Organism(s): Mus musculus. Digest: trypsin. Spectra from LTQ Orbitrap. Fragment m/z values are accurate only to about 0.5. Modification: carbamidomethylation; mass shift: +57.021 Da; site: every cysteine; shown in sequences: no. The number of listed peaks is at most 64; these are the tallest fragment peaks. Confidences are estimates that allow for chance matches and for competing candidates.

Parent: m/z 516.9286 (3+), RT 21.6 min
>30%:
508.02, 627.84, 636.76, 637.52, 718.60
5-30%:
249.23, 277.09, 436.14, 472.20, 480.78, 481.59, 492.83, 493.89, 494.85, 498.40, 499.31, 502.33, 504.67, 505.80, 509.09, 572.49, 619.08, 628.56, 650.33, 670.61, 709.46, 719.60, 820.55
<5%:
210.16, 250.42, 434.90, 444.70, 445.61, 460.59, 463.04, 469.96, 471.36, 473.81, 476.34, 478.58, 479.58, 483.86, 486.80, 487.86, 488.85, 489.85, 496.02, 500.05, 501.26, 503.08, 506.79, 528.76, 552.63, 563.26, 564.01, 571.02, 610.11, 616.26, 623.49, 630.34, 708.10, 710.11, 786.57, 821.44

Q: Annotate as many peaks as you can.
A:
210.16	y2+ +GK(+6.02)
476.34	y4+ +HE
563.26	y5+ +S
650.33	y6+ +S
572.49	y11++
636.76	y12++ +E
718.60	y13++ +Y
277.09	b2+ +IY
630.34	b5+ +ESH
493.89	b9++
670.61	b12++ +SHE
627.84	y12-H2O++
709.46	y13-H2O++
249.23	a2+ or y7-H2O+++

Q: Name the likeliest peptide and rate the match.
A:
1) IYESHVGISSHEGK(+6.02) (very strong)

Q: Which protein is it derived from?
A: 1,4-alpha-glucan-branching enzyme (Gbe1, Q9D6Y9), residues 199 to 212 (not unique: other genes encoding it, 1).